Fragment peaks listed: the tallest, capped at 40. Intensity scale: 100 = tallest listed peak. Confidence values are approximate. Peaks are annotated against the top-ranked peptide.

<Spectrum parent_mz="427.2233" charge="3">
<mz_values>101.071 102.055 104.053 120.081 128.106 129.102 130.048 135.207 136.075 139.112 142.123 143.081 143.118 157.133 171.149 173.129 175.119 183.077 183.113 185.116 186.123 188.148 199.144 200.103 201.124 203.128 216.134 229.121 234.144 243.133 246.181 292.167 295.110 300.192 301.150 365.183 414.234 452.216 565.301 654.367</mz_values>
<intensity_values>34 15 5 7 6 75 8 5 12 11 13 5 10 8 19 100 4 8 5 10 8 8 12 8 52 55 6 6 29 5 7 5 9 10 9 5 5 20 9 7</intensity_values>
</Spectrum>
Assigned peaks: 234.14 = y2, 365.18 = y3, 452.22 = y4, 565.30 = y5, 186.12 = b2, 301.15 = b3, 414.23 = b4, 129.10 = y1-H2O, 216.13 = y2-H2O, 102.06 = immonium E, 104.05 = immonium M
Putative IDs:
1) GKDIETALSMSK: 0.99
Formula: C53H94N14O20S; Calculated monoisotopic mass: 1278.6490 Da; Precursor mass error: -0.7 ppm; Explained intensity: 29%; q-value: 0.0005; Protein's organism: Bacillus subtilis

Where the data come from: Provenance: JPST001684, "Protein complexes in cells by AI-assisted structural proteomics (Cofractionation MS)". The biological source of the sample is Bacillus subtilis subsp. subtilis str. 168. The sample: strain: 168. Protease used: trypsin. Acquisition instrument: Q Exactive.